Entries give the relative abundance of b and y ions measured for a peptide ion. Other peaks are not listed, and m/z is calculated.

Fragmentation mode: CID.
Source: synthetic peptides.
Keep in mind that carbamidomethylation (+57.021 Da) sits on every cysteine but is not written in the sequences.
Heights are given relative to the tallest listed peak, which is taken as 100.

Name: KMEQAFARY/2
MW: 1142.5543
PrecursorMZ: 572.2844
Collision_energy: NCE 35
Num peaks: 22
182.081 2 y1
259.126 1 b4++
260.143 9 b2
314.166 1 y5++
338.182 10 y2
368.178 1 b6++
378.195 1 y6++
389.185 14 b3
409.219 18 y3
442.717 2 y7++
481.747 39 b8++
508.237 4 y8++
517.244 3 b4
556.288 40 y4
588.281 5 b5
627.325 49 y5
735.349 6 b6
755.383 59 y6
806.387 7 b7
884.426 100 y7
962.488 1 b8
1015.467 99 y8

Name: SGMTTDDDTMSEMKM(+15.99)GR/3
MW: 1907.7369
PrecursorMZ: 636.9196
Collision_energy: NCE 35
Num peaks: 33
190.092 1 y3++
232.140 1 y2
254.139 1 y4++
276.101 4 b3
319.659 1 y5++
377.149 6 b4
379.176 1 y3
384.181 1 y6++
427.697 1 y7++
478.197 2 b5
493.217 1 y8++
507.271 2 y4
543.741 5 y9++
593.224 3 b6
601.254 3 y10++
638.311 1 y5
658.768 5 y11++
708.250 1 b7
716.281 30 y12++
766.805 62 y13++
767.354 62 y6
817.329 100 y14++
823.277 2 b8
854.386 2 y7
882.849 10 y15++
911.360 3 y16++
924.325 1 b9
985.426 1 y8
1055.366 1 b10
1086.474 1 y9
1142.398 1 b11
1271.440 1 b12
1402.481 1 b13

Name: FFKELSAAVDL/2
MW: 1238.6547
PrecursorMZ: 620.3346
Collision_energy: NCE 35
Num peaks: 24
247.129 36 y2
295.144 6 b2
346.197 9 y3
412.221 1 b7++
417.234 9 y4
423.239 5 b3
447.740 13 b8++
473.266 1 y9++
488.271 10 y5
497.274 18 b9++
546.800 1 y10++
552.282 4 b4
554.787 100 b10++
575.304 21 y6
665.366 37 b5
688.388 2 y7
752.398 13 b6
817.430 6 y8
823.435 24 b7
894.472 41 b8
945.525 18 y9
993.540 81 b9
1092.594 1 y10
1108.567 9 b10

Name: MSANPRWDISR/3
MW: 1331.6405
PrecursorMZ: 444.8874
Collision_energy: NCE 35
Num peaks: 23
131.579 1 y2++
175.119 1 y1
188.121 1 y3++
219.080 13 b2
262.151 1 y2
290.117 2 b3
329.160 3 b6++
338.674 3 y5++
375.235 5 y3
404.160 6 b4
416.725 3 y6++
422.200 1 b7++
465.251 33 y7++
479.714 3 b8++
490.262 3 y4
501.213 1 b5
522.273 18 y8++
557.791 100 y9++
579.772 1 b10++
657.314 1 b6
676.341 3 y5
843.393 1 b7
958.420 1 b8

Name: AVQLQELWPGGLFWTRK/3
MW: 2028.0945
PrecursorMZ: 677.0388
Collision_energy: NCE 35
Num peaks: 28
295.674 1 y4++
299.171 69 b3
303.214 1 y2
369.208 5 y5++
404.262 3 y3
412.255 40 b4
454.261 2 y7++
531.298 100 y9++
540.314 36 b5
590.341 3 y4
624.338 82 y10++
669.357 20 b6
680.880 1 y11++
737.409 10 y5
782.441 35 b7
850.493 2 y6
907.515 2 y7
964.536 2 y8
968.520 20 b8
979.536 1 y16++
1061.589 12 y9
1065.573 1 b9
1122.594 1 b10
1179.616 1 b11
1247.668 1 y10
1292.700 1 b12
1439.768 1 b13
1489.795 1 y12

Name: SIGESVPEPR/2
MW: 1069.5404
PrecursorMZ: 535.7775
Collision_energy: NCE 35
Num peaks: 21
175.119 1 y1
201.123 10 b2
258.145 2 b3
272.172 8 y2
299.171 1 y5++
342.687 1 y6++
387.187 10 b4
401.214 3 y3
407.209 1 y7++
435.719 3 y8++
474.219 4 b5
492.261 2 y9++
498.267 100 y4
573.288 34 b6
597.336 10 y5
670.341 1 b7
684.367 23 y6
799.383 5 b8
813.410 3 y7
870.432 46 y8
896.436 1 b9

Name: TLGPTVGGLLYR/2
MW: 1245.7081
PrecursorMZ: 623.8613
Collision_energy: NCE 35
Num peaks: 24
175.119 1 y1
215.139 5 b2
272.160 4 b3
338.182 6 y2
369.213 1 b4
439.758 1 y8++
451.266 5 y3
470.261 2 b5
488.285 21 y9++
516.795 100 y10++
564.350 3 y4
569.329 20 b6
573.338 3 y11++
621.372 1 y5
678.393 67 y6
683.372 1 b8
777.462 8 y7
796.456 1 b9
878.509 4 y8
909.540 3 b10
975.562 11 y9
1032.584 39 y10
1072.604 2 b11
1145.668 1 y11

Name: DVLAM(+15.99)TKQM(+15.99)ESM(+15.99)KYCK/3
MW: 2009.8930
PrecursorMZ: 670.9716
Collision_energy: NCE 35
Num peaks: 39
215.103 12 b2
307.143 3 y2
328.187 15 b3
373.172 2 y5++
388.205 1 b7++
399.224 6 b4
416.688 6 y6++
452.234 2 b8++
470.207 7 y3
481.210 1 y7++
525.752 3 b9++
546.259 5 b5
554.727 3 y8++
590.273 10 b10++
598.302 9 y4
618.757 9 y9++
647.307 10 b6
682.804 7 y10++
707.307 2 b12++
733.328 26 y11++
745.337 6 y5
771.354 3 b13++
775.402 40 b7
806.846 52 y12++
832.369 8 y6
842.364 95 y13++
852.886 4 b14++
898.906 100 y14++
903.460 3 b8
932.901 7 b15++
948.440 1 y15++
961.412 3 y7
1050.496 1 b9
1108.447 1 y8
1179.538 2 b10
1236.506 1 y9
1266.570 1 b11
1364.601 1 y10
1465.648 1 y11

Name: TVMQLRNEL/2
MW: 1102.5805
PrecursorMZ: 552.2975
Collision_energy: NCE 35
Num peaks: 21
201.123 19 b2
261.145 2 y2
266.148 1 y4++
332.164 5 b3
365.207 1 b6++
375.187 5 y3
386.719 6 y6++
422.229 3 b7++
452.239 74 y7++
460.222 8 b4
486.750 100 b8++
501.774 3 y8++
531.289 26 y4
573.307 9 b5
644.373 20 y5
729.408 20 b6
772.431 28 y6
843.451 6 b7
903.472 71 y7
972.493 6 b8
1002.540 1 y8

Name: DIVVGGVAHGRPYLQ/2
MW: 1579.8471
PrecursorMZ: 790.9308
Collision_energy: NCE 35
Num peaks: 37
229.118 4 b2
260.160 3 y2
328.187 15 b3
423.224 1 y3
427.255 4 b4
435.733 5 y7++
453.246 2 b10++
471.251 4 y8++
484.277 3 b5
520.277 22 y4
531.296 2 b11++
541.298 12 b6
549.296 7 y10++
577.807 29 y11++
579.823 1 b12++
627.341 48 y12++
640.366 10 b7
661.354 23 b13++
676.875 37 y13++
711.404 12 b8
717.896 80 b14++
733.399 100 y6
733.417 100 y14++
848.462 30 b9
870.458 68 y7
905.484 7 b10
941.495 71 y8
1040.564 11 y9
1061.585 42 b11
1097.585 21 y10
1154.607 62 y11
1158.638 1 b12
1253.675 21 y12
1321.701 2 b13
1352.743 3 y13
1434.785 4 b14
1465.827 1 y14

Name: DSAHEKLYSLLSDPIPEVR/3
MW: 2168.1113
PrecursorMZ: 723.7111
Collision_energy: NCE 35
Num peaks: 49
250.645 1 y4++
274.103 7 b3
274.187 7 y2
307.187 1 y5++
355.713 8 y6++
391.196 1 b7++
403.230 1 y3
411.162 3 b4
413.227 3 y7++
456.743 1 y8++
472.727 3 b8++
500.283 36 y4
513.285 3 y9++
516.243 3 b9++
540.205 6 b5
569.827 1 y10++
572.785 19 b10++
613.343 7 y11++
613.367 7 y5
629.327 38 b11++
668.300 2 b6
672.843 29 b12++
694.875 4 y12++
710.420 100 y6
730.357 10 b13++
751.417 1 y13++
778.883 7 b14++
781.384 18 b7
815.464 3 y14++
825.446 23 y7
835.425 29 b15++
883.952 2 b16++
912.479 54 y8
944.447 10 b8
948.473 10 b17++
948.515 10 y16++
998.007 2 b18++
1025.563 10 y9
1027.549 3 y18++
1031.479 5 b9
1138.647 1 y10
1144.563 7 b10
1225.679 1 y11
1257.647 2 b11
1344.679 1 b12
1459.706 4 b13
1501.826 1 y13
1556.759 1 b14
1669.843 1 b15

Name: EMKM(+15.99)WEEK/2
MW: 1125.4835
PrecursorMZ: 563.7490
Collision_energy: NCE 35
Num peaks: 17
261.090 9 b2
276.155 51 y2
296.142 1 y4++
389.185 10 b3
405.198 18 y3
426.175 3 b6++
433.707 23 y6++
490.696 49 b7++
499.228 100 y7++
536.221 29 b4
591.277 29 y4
722.300 22 b5
738.313 26 y5
851.343 29 b6
866.408 14 y6
980.385 42 b7
997.448 8 y7